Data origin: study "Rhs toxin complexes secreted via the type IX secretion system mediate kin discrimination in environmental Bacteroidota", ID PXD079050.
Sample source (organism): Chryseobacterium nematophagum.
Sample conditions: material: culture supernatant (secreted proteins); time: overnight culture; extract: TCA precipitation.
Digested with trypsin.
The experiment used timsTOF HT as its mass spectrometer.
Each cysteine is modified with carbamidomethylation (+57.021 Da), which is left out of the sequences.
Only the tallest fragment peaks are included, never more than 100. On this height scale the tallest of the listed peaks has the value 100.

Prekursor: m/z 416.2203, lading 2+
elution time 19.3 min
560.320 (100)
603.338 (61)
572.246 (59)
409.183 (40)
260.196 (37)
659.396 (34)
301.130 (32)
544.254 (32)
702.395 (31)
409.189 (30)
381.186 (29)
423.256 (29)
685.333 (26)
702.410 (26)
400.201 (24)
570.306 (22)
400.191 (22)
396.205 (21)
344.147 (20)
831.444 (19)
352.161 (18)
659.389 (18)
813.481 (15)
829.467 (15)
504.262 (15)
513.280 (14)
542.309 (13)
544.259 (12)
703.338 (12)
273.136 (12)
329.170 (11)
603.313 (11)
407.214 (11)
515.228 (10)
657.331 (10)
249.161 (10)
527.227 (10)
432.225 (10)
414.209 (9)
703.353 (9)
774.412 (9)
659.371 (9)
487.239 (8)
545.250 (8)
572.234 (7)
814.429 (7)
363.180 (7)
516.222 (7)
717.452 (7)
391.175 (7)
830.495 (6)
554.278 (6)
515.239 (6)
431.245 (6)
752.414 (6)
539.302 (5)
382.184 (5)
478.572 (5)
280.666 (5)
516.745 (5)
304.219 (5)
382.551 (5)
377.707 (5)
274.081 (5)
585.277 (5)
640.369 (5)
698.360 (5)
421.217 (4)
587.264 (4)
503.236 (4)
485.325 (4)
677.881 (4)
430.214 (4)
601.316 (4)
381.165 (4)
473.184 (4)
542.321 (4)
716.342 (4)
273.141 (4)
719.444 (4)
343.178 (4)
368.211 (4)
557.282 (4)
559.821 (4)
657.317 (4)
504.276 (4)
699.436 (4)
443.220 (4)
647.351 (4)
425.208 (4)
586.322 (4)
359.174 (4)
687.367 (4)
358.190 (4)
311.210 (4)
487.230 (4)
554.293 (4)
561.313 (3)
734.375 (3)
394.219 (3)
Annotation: 260.20 y2, 280.67 y4²⁺, 352.16 int DVH, 381.19 a4, 391.18 b4-H2O, 407.21 precursor-H2O²⁺, 409.18 b4, 423.26 y3, 513.28 int VHYI, 515.23 int DVHY, 542.31 y4-H2O, 544.25 a5, 560.32 y4, 572.25 b5, 657.33 a6, 659.39 y5, 685.33 b6, 774.41 y6
Possible sequences:
  GDVHYIK: very strong
PTMs: none
Formula: C38H58N10O11
Theoretical neutral mass: 830.4287 Da
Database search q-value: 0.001
From protein: Gamma carbonic anhydrase family protein (D1631_16095, A0A3M7L8T8)
Species: Chryseobacterium nematophagum
Order not shown by the fragments: none